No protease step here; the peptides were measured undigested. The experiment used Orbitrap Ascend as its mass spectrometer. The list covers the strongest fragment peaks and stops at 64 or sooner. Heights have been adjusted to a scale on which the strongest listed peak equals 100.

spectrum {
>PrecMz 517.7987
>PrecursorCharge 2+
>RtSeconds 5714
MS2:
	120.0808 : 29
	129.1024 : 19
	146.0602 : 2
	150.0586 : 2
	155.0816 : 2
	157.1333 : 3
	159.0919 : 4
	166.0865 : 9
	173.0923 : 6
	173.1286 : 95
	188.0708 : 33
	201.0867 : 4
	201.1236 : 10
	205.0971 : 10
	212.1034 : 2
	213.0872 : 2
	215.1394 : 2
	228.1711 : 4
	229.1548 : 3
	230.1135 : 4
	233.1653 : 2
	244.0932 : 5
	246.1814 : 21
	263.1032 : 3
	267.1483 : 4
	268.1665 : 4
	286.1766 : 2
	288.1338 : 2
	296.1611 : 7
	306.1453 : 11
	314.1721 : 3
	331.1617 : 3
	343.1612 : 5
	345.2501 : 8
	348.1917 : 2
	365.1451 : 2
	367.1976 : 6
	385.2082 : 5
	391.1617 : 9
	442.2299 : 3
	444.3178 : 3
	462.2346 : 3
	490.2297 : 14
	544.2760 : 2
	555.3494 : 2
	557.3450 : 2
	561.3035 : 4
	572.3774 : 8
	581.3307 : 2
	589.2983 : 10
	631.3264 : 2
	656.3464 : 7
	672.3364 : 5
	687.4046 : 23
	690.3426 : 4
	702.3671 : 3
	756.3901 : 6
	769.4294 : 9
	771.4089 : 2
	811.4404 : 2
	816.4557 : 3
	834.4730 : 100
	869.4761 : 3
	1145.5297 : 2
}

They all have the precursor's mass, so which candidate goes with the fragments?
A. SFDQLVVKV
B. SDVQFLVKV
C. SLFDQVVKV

C, namely SLFDQVVKV. Matching b and y ions: 4 for A, 3 for B and 9 for C.

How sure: 0.99
Ion assignments: 120.0808 = Imm-F | 173.1286 = a2 | 201.1236 = b2 | 228.1711 = y2-H2O | 229.1548 = y2-NH3 | 244.0932 = internal-DQ | 246.1814 = y2 | 263.1032 = internal-FD | 343.1612 = internal-DQV | 345.2501 = y3 | 348.1917 = b3 | 391.1617 = internal-FDQ | 442.2299 = internal-DQVV | 444.3178 = y4 | 490.2297 = internal-FDQV | 555.3494 = y5-NH3 | 572.3774 = y5 | 672.3364 = b6-H2O | 687.4046 = y6 | 690.3426 = b6 | 771.4089 = b7-H2O | 816.4557 = y7-H2O | 834.4730 = y7